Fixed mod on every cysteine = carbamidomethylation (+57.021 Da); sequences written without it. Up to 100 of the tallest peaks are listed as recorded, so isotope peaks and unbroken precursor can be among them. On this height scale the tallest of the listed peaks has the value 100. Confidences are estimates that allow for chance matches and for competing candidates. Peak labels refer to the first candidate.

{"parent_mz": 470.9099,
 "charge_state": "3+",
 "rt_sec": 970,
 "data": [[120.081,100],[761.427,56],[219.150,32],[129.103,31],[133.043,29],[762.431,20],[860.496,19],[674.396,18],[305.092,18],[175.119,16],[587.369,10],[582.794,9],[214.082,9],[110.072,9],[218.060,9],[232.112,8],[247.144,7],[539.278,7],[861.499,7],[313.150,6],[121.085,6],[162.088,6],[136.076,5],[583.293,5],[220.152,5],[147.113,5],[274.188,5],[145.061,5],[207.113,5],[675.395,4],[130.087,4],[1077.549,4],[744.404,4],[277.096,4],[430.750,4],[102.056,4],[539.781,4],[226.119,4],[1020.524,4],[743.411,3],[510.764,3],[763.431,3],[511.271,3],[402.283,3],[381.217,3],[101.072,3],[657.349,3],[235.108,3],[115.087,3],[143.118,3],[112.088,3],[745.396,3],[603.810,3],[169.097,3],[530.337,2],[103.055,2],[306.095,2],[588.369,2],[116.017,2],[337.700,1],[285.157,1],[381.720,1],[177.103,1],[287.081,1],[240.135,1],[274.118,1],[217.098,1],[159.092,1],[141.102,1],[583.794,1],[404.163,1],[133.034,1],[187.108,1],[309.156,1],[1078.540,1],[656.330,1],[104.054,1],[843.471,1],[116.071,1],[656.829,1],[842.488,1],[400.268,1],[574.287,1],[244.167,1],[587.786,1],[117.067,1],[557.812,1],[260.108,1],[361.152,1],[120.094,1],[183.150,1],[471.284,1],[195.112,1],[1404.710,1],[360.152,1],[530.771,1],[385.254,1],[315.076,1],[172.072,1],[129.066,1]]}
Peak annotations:
175.119	y1 +R
274.188	y2 +V
402.283	y3 +K
530.337	y4 +Q
674.396	y6 +SG
337.700	y6(2+)
761.427	y7 +S
381.217	y7(2+)
860.496	y8 +V
430.750	y8(2+)
1020.524	y9 +C
510.764	y9(2+)
1077.549	y10 +G
539.278	y10(2+)
582.794	y11(2+) +S
656.330	y12(2+) +F
247.144	b2 +VF
385.254	y3-NH3
743.411	y7-H2O
744.404	y7-NH3
842.488	y8-H2O
843.471	y8-NH3
219.150	a2
117.067	int(SG-CO)
145.061	int(SG)
169.097	int(VS-H2O)
187.108	int(VS)
207.113	int(FS-CO)
217.098	int(FS-H2O)
218.060	int(GC)
232.112	int(CV-CO)
235.108	int(FS)
260.108	int(CV)
287.081	int(SGC-H2O)
305.092	int(SGC)
360.152	int(SSGQ)
404.163	int(SGCV)
101.072	Imm-Q
112.088	Imm-R-NH3
120.081	Imm-F
133.043	Imm-C(cam)
121.085	Imm-F+i
220.152	a2+i
306.095	int(SGC)+i
381.720	y7(2+)+i
511.271	y9(2+)+i
539.781	y10(2+)+i
583.293	y11(2+)+i
583.794	y11(2+)+2i
656.829	y12(2+)+i
675.395	y6+i
762.431	y7+i
763.431	y7+2i
861.499	y8+i
Candidate peptides:
#1 VFSGCVSSGQKVR (secure, 99%)
PTMs: only the fixed ones | Precursor error: -0.5 ppm | Cleavages seen: 11 of 12 | Source protein: Elongation factor 2 (ef2, A0A1S3PAT0) | Organism: Salmo salar | Stretches of unproven order: S8-G9

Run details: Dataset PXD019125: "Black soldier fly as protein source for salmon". The sample was taken from Salmo salar. The study tested how diets with graded levels of black soldier fly larvae meal or paste, replacing part of the protein of a fishmeal and plant protein control diet, affect gut health, immune response and the skin mucus proteome of pre-smolt Atlantic salmon. Seven diets (two controls, three larvae meal levels, two larvae paste levels) were fed to triplicate tanks for seven weeks, and skin mucus from three fish per diet was analysed by label-free proteomics. The digest was prepared with trypsin. Instrument: Q Exactive, HCD.